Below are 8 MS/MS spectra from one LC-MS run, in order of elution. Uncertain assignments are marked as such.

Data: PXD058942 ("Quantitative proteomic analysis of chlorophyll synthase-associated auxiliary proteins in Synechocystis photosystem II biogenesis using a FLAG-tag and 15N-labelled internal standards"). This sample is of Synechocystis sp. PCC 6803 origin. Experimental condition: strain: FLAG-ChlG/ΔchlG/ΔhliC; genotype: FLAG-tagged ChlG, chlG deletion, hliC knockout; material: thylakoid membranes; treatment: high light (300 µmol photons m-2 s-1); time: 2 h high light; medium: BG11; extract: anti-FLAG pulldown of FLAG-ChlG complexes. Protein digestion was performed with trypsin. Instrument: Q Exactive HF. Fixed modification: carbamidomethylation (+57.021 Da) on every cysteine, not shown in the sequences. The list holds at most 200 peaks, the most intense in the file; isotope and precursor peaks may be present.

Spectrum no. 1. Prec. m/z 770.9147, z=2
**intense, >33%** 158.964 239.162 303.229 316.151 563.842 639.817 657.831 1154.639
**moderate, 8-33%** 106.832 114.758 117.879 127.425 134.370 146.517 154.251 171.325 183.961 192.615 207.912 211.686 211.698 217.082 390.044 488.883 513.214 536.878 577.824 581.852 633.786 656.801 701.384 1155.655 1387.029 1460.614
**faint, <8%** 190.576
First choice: SEVAPVEKPAPTTSK
Probability correct: 90%
Monoisotopic mass: 1539.8144 Da
Intensity explained: 19%
Bond coverage: 4 of 14
Residues whose order the peaks leave open: S1-E2, P5-K8, P9-K15
Interpreted peaks: {"316.15": "b_3", "1154.64": "y_11", "577.82": "y_11^2", "217.08": "b_2", "701.38": "y_7"}

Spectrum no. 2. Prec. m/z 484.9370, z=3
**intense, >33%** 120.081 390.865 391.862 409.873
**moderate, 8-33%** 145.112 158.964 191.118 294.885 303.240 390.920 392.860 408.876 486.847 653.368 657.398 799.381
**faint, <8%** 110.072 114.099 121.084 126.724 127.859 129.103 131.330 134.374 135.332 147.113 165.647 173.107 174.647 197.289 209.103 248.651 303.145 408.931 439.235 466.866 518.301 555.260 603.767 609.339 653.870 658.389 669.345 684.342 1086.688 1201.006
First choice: FAQAHLQPNSVLK
Probability correct: 90%
Monoisotopic mass: 1451.7885 Da
Intensity explained: 29%
Bond coverage: 4 of 12
Residues whose order the peaks leave open: A2-A4, H5-Q7, P8-L12
Interpreted peaks: {"120.08": "immonium F", "191.12": "a_2", "657.40": "y_6", "653.37": "y_12^2", "129.10": "y_1-H2O", "518.30": "y_9^2", "147.11": "y_1", "110.07": "immonium H", "609.34": "y_11-NH3^2", "653.87": "y_12^2 M+1", "121.08": "immonium F M+1"}

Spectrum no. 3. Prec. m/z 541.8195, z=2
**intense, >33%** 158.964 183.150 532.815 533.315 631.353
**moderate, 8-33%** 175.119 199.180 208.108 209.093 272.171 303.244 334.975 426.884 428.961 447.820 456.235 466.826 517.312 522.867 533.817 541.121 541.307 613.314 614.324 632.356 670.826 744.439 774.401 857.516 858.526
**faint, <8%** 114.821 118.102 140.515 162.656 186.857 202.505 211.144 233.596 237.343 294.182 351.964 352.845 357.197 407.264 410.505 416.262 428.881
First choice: QPLINTLQR
Probability correct: 99%
Monoisotopic mass: 1081.6244 Da
Intensity explained: 54%
Bond coverage: 6 of 8
Residues whose order the peaks leave open: Q1-P2, L7-Q8
Interpreted peaks: {"532.82": "precursor-H2O^2", "631.35": "y_5", "533.32": "precursor-H2O^2 M+1", "183.15": "internal PL-CO", "208.11": "b_2-H2O", "857.52": "y_7", "614.32": "y_5-NH3", "175.12": "y_1", "632.36": "y_5 M+1", "533.82": "precursor-H2O^2 M+2", "209.09": "b_2-NH3", "517.31": "y_4", "744.44": "y_6", "858.53": "y_7 M+1", "211.14": "internal PL", "416.26": "y_3"}

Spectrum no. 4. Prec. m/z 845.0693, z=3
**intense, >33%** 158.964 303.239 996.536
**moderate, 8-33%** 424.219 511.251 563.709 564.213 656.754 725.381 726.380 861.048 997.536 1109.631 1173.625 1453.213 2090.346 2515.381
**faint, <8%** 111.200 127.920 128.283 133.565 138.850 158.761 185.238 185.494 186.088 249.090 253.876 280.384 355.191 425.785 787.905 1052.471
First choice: M[Oxidation]TAM[Oxidation]SNASDNAGQLIGTLTLSYNK
Probability correct: 90%
Monoisotopic mass: 2532.1836 Da
Intensity explained: 27%
Bond coverage: 5 of 23
Residues whose order the peaks leave open: M1-T2, A3-I15, G16-L18, T19-L20, Y22-K24
Interpreted peaks: {"996.54": "y_9", "511.25": "y_4", "997.54": "y_9 M+1", "424.22": "y_3", "725.38": "y_6", "726.38": "y_6 M+1", "249.09": "b_2"}

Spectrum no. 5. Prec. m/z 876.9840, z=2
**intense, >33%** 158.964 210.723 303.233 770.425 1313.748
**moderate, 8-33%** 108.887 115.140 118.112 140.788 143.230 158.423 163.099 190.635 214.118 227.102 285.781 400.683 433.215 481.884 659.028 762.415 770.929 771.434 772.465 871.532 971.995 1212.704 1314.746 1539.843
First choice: VNPETGNGIVLLLSGNR
Probability correct: 90%
Monoisotopic mass: 1751.9530 Da
Intensity explained: 44%
Bond coverage: 6 of 16
Residues whose order the peaks leave open: V1-N2, P3-E4, G6-I9, S14-R17
Interpreted peaks: {"770.43": "y_15^2", "1313.75": "y_13", "770.93": "y_15^2 M+1", "871.53": "y_8", "1212.70": "y_12", "433.22": "y_4", "214.12": "b_2", "1314.75": "y_13 M+1", "1539.84": "y_15", "771.43": "y_15^2 M+2", "772.47": "y_7"}

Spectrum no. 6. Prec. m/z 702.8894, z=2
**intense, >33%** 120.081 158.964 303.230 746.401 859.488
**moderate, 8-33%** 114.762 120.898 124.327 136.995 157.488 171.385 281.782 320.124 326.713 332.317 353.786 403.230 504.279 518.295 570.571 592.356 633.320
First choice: LGFDLLLETGAGAK
Probability correct: 90%
Monoisotopic mass: 1403.7660 Da
Intensity explained: 39%
Bond coverage: 5 of 13
Residues whose order the peaks leave open: L1-L5, G10-K14
Interpreted peaks: {"746.40": "y_8", "120.08": "immonium F", "859.49": "y_9", "633.32": "y_7", "320.12": "internal GFD", "403.23": "y_5", "504.28": "y_6"}

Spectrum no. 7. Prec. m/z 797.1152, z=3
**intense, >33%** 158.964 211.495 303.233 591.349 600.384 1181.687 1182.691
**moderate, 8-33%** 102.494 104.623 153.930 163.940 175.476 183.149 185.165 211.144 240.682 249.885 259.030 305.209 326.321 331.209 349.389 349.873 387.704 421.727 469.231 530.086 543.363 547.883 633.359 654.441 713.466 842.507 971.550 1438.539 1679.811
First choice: no reliable match

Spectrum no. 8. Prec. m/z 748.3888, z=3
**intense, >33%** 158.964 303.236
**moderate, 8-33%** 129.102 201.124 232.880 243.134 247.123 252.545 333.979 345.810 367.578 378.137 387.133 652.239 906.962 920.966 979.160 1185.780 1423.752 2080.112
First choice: unidentified